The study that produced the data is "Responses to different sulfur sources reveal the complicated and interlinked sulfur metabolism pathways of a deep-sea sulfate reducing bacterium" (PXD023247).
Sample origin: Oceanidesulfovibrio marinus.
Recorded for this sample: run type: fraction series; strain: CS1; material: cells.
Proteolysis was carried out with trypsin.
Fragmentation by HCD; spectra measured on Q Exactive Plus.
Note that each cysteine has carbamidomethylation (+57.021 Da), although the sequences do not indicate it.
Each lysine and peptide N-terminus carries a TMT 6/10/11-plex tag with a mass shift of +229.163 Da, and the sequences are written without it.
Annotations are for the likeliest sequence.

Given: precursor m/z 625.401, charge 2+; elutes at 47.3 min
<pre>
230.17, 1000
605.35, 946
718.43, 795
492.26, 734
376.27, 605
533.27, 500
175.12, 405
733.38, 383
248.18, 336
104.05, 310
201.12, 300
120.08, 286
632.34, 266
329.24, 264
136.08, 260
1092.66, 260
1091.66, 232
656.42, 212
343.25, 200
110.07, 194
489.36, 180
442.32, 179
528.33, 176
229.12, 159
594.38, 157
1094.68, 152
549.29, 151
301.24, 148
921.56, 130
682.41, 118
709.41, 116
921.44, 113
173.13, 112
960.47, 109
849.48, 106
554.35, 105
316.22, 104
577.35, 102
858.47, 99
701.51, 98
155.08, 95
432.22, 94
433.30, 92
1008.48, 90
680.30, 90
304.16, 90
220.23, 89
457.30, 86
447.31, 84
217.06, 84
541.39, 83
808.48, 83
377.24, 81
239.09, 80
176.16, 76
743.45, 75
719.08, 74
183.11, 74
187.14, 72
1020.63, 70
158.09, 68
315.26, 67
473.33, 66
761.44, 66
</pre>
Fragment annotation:
| m/z | ion |
|---|---|
| 376.27 | y1 +K |
| 447.31 | y2 +A |
| 594.38 | y3 +F |
| 709.41 | y4 +D |
| 808.48 | y5 +V |
| 921.56 | y6 +L |
| 329.24 | b1 +V |
| 442.32 | b2 +L |
| 541.39 | b3 +V |
| 656.42 | b4 +D |
| 577.35 | y3-17 |
| 301.24 | a1 |
| 120.08 | immonium F |
| 230.17 | intact tag |
Likeliest peptide: VLVDFAK
Match confidence: 0.99
Formula: C54[13C]8H102N10[15N]2O14 | Intensity explained: 26% | From protein: Large ribosomal subunit protein uL10 (rplJ, A0ABX6NLF8) | Organism: Oceanidesulfovibrio marinus | Order taken from the database: none
Probably co-isolated: FDIIM[+15.9949]SGMTVTQER/3 at m/z 624.98, with y1 175.12, y2 304.16, y3 432.22, b2 492.26, y4 533.27, b3 605.35, y5 632.34, b4 718.43, y6 733.38, y8 921.44, y9 1008.48